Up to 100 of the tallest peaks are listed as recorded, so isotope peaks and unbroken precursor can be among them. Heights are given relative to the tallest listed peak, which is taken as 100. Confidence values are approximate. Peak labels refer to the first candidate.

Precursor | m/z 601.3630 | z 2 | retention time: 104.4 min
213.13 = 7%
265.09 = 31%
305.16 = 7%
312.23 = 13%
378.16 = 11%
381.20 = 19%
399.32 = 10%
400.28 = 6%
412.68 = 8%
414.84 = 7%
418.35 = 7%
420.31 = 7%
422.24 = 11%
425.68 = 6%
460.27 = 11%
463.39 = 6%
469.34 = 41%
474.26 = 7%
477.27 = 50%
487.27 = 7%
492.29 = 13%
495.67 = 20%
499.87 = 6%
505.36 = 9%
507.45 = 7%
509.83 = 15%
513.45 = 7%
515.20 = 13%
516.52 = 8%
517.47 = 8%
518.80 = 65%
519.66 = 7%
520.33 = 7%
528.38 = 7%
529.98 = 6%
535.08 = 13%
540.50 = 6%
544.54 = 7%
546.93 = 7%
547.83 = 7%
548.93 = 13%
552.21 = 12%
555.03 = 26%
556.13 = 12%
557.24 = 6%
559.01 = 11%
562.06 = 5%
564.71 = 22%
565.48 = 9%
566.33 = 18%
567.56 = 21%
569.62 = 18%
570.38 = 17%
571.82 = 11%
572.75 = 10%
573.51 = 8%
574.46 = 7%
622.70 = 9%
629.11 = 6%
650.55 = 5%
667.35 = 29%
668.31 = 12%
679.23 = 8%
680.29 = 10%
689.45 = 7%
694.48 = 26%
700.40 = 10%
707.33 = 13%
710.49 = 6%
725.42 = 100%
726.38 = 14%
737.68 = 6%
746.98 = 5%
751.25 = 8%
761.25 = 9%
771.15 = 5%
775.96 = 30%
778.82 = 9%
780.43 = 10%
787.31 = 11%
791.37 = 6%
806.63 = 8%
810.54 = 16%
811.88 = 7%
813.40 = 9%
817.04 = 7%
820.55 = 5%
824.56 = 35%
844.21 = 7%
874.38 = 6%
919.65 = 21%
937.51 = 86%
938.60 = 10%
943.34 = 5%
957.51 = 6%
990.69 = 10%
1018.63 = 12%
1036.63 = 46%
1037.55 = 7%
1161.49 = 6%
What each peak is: {"265.09": "y2 +VF", "378.16": "y3 +I", "477.27": "y4 +V", "787.31": "y7 +PNV", "725.42": "b7", "824.56": "b8 +V", "937.51": "b9 +I", "1036.63": "b10 +V", "957.51": "y9-18", "707.33": "b7-18", "1018.63": "b10-18", "726.38": "b7 iso1", "938.60": "b9 iso1", "1037.55": "b10 iso1"}
Call: ILTSPNVVIVF
Confidence in the match: 99%
Monoisotopic mass: 1200.7118 Da; Mass error: -0.3 ppm; Bonds covered: 5 of 10; Order not shown by the fragments: I1-S4, P5-V7

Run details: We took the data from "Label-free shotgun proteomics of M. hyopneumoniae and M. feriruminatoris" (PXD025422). The study's record names Mesomycoplasma hyopneumoniae 232 and Mycoplasma feriruminatoris. Sample conditions: strain: 232; material: cells; medium: Hayflick medium without glucose with 0.5% sodium pyruvate; time: 48 h growth. Cleavage enzyme: trypsin. The peptide ions were fragmented by CID; the mass spectrometer was LTQ Orbitrap Velos. MS2 resolution: low (0.5 m/z tolerance).